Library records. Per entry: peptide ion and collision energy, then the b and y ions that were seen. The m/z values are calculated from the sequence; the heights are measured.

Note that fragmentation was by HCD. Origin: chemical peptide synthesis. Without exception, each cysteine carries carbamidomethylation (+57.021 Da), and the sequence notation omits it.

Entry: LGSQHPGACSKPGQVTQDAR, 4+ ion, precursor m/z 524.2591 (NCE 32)
171.11  11 [b2]
175.12  4 [y1]
246.16  76 [y2]
295.65  2 [y5^2+]
361.18  6 [y3]
486.25  20 [y9^2+]
489.24  12 [y4]
523.26  6 [b5]
524.59  17 [y15^3+]
570.28  9 [y16^3+]
590.29  22 [y5]
593.81  2 [y11^2+]
641.97  14 [y18^3+]
660.98  74 [y19^3+]
673.83  6 [y12^2+]
689.36  14 [y6]
709.35  5 [y13^2+]
737.86  15 [y14^2+]
752.87  2 [b15^2+]
786.38  100 [y15^2+]
817.42  4 [y7]
854.91  6 [y16^2+]
874.44  8 [y8]
971.49  40 [y9]
1099.59  2 [y10]
1186.62  2 [y11]

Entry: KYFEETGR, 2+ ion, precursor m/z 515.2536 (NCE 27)
175.12  2 [y1]
232.14  2 [y2]
292.17  17 [b2]
333.19  10 [y3]
369.67  1 [y6^2+]
439.23  5 [b3]
451.21  2 [y7^2+]
462.23  14 [y4]
568.28  3 [b4]
591.27  24 [y5]
697.32  2 [b5]
738.34  100 [y6]
901.41  91 [y7]

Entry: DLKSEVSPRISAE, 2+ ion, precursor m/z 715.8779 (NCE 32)
148.06  4 [y1]
229.12  7 [b2]
357.21  6 [b3]
444.25  13 [b4]
573.29  8 [b5]
601.82  47 [y11^2+]
642.35  4 [b12^2+]
658.36  14 [y12^2+]
672.37  27 [y6]
759.40  43 [y7]
858.47  42 [y8]
987.51  25 [y9]
1074.54  100 [y10]
1202.64  9 [y11]

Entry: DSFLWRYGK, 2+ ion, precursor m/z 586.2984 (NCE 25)
147.11  11 [y1]
203.07  16 [b2]
204.13  13 [y2]
350.13  61 [b3]
367.20  19 [y3]
411.73  17 [y6^2+]
463.22  22 [b4]
485.27  85 [y7^2+]
513.25  1 [b8^2+]
523.30  33 [y4]
528.78  91 [y8^2+]
649.30  4 [b5]
709.38  100 [y5]
805.40  11 [b6]
822.46  51 [y6]
968.46  7 [b7]
969.53  11 [y7]
1025.48  9 [b8]

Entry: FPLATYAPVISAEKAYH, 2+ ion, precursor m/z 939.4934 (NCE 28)
156.08  26 [y1]
245.13  25 [b2]
319.14  15 [y2]
358.21  23 [b3]
390.18  11 [y3]
429.25  31 [b4]
518.27  12 [y4]
530.30  17 [b5]
557.80  5 [y10^2+]
593.32  3 [y11^2+]
647.31  6 [y5]
693.36  15 [b6]
718.35  6 [y6]
760.89  6 [y14^2+]
764.40  28 [b7]
780.43  11 [b15^2+]
805.38  17 [y7]
817.43  3 [y15^2+]
861.96  6 [b16^2+]
865.96  18 [y16^2+]
918.47  9 [y8]
960.52  8 [b9]
1017.54  3 [y9]
1073.60  5 [b10]
1114.59  100 [y10]
1185.63  38 [y11]
1348.69  25 [y12]
1360.71  3 [b13]
1449.74  25 [y13]
1520.77  14 [y14]
1559.85  5 [b15]
1633.86  6 [y15]
1722.91  5 [b16]

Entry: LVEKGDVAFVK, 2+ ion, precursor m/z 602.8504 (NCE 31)
147.11  69 [y1]
213.16  78 [b2]
246.18  41 [y2]
342.20  17 [b3]
393.25  14 [y3]
406.73  4 [b8^2+]
432.25  31 [y8^2+]
464.29  14 [y4]
470.30  3 [b4]
480.26  5 [b9^2+]
496.77  62 [y9^2+]
527.32  3 [b5]
546.31  63 [y10^2+]
563.36  23 [y5]
642.35  13 [b6]
678.38  8 [y6]
735.40  98 [y7]
741.41  9 [b7]
812.45  31 [b8]
863.50  56 [y8]
959.52  42 [b9]
992.54  100 [y9]
1058.59  18 [b10]
1091.61  8 [y10]

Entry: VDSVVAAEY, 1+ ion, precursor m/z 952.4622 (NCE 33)
182.08  7 [y1]
215.10  22 [b2]
302.13  91 [b3]
311.12  9 [y2]
382.16  6 [y3]
401.20  100 [b4]
500.27  16 [b5]
571.31  16 [b6]
642.35  8 [b7]

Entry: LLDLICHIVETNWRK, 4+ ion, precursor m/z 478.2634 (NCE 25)
227.18  15 [b2]
342.20  8 [b3]
352.70  6 [y5^2+]
417.22  2 [y6^2+]
448.23  3 [y10^3+]
455.29  1 [b4]
466.75  3 [y7^2+]
485.92  12 [y11^3+]
489.29  3 [y3]
523.29  3 [y8^2+]
523.62  15 [y12^3+]
561.96  100 [y13^3+]
591.82  12 [y9^2+]
599.65  34 [y14^3+]
603.34  3 [y4]
671.84  36 [y10^2+]
704.38  4 [y5]
728.38  37 [y11^2+]
784.92  10 [y12^2+]
833.43  6 [y6]
842.44  7 [y13^2+]
932.49  3 [y7]
1045.58  1 [y8]

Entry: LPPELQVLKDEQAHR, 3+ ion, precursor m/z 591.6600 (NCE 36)
175.12  31 [y1]
211.14  24 [b2]
312.18  9 [y2]
383.21  12 [y3]
437.24  5 [b4]
442.22  9 [y7^2+]
498.76  5 [y8^2+]
511.27  20 [y4]
548.30  14 [y9^2+]
612.33  9 [y10^2+]
640.32  31 [y5]
668.87  28 [y11^2+]
733.39  10 [y12^2+]
755.34  54 [y6]
777.45  9 [b7]
781.92  100 [y13^2+]
830.44  14 [y14^2+]
883.44  49 [y7]
996.52  55 [y8]
1095.59  29 [y9]
1223.65  13 [y10]
1336.73  6 [y11]

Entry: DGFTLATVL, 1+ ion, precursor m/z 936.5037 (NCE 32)
320.12  42 [b3]
421.17  100 [b4]
534.26  47 [b5]
605.29  27 [b6]
706.34  22 [b7]

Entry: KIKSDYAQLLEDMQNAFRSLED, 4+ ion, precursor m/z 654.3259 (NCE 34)
134.04  69 [y1]
242.19  10 [b2]
263.09  14 [y2]
368.21  1 [b6^2+]
370.28  5 [b3]
387.56  1 [b10^3+]
403.72  5 [b7^2+]
419.21  1 [y7^2+]
430.57  1 [b11^3+]
457.31  2 [b4]
463.20  1 [y4]
467.75  30 [b8^2+]
524.30  63 [b9^2+]
572.34  14 [b5]
580.84  28 [b10^2+]
619.30  18 [y5]
645.36  19 [b11^2+]
702.87  100 [b12^2+]
735.40  8 [b6]
766.37  70 [y6]
768.39  18 [b13^2+]
784.36  2 [y13^2+]
806.44  17 [b7]
829.40  2 [y21^3+]
832.42  10 [b14^2+]
837.41  35 [y7]
889.44  6 [b15^2+]
934.50  20 [b8]
951.45  47 [y8]
1047.58  16 [b9]
1079.51  7 [y9]
1120.06  3 [b19^2+]
1160.67  4 [b10]